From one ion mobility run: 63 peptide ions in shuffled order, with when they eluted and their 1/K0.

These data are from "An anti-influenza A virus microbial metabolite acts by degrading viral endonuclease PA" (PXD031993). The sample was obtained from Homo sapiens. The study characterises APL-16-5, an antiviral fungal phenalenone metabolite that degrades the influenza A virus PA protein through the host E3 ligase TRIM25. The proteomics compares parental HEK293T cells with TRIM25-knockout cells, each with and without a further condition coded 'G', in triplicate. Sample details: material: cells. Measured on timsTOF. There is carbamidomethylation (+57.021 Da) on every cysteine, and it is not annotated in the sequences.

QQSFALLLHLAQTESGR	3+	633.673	69.9	0.930
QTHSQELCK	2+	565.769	6.5	0.895
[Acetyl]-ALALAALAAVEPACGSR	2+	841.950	89.8	1.173
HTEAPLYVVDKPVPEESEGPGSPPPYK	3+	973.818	40.3	1.034
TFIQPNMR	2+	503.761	28.5	0.847
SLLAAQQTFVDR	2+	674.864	43.9	0.995
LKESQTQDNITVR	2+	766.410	11.8	1.032
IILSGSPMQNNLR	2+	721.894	42.4	1.004
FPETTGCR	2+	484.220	11.9	0.826
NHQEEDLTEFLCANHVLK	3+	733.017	56.7	1.012
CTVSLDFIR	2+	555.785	54.8	0.892
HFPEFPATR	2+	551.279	32.1	0.890
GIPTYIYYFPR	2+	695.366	69.3	1.029
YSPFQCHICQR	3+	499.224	23.8	0.829
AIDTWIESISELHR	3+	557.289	70.1	0.850
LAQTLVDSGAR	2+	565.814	21.3	0.890
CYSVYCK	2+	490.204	13.7	0.839
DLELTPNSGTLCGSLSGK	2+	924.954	52.8	1.130
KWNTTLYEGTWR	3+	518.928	41.3	0.796
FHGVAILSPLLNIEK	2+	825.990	73.3	1.094
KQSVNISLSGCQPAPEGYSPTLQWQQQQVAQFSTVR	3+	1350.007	64.0	1.167
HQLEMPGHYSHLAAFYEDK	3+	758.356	38.7	0.940
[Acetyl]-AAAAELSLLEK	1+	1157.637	73.5	1.324
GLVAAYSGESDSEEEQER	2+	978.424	25.9	1.119
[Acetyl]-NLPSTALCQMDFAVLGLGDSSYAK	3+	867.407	81.5	1.034
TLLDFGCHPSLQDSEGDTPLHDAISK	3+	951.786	57.6	1.052
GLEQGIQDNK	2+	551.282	13.0	0.887
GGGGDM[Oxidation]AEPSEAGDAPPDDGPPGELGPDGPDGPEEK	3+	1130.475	35.6	1.052
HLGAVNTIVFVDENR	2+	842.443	47.0	1.082
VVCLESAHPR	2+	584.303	12.8	0.942
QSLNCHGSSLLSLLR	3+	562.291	57.4	0.827
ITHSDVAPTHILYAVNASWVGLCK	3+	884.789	67.4	1.016
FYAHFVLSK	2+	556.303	38.6	0.912
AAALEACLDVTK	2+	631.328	38.1	0.950
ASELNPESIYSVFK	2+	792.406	71.3	1.029
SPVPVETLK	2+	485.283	27.7	0.824
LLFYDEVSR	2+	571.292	51.2	0.905
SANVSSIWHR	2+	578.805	25.8	0.913
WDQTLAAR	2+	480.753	21.9	0.832
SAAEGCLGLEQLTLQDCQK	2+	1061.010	54.5	1.202
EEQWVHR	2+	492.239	9.8	0.825
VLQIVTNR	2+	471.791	26.8	0.845
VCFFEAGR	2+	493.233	37.5	0.841
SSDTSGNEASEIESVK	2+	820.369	21.0	1.047
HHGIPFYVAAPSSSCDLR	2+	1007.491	40.4	1.192
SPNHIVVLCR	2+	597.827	22.0	0.928
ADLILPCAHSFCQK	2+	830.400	43.4	1.093
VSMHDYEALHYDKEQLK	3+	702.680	28.0	0.954
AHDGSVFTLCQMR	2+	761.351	38.0	1.005
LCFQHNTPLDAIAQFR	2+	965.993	64.7	1.172
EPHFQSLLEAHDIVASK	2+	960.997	48.0	1.199
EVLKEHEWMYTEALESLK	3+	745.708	58.5	0.970
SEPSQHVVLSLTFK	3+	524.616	47.8	0.807
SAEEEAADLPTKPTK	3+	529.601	16.5	0.835
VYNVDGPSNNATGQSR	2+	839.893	14.0	1.050
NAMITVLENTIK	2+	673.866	68.8	0.996
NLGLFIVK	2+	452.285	60.2	0.812
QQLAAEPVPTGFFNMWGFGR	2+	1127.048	87.0	1.244
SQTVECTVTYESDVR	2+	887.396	27.6	1.107
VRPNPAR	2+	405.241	6.4	0.791
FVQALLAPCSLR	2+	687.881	57.8	0.984
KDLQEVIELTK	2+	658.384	40.7	0.987
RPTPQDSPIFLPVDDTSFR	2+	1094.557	62.2	1.243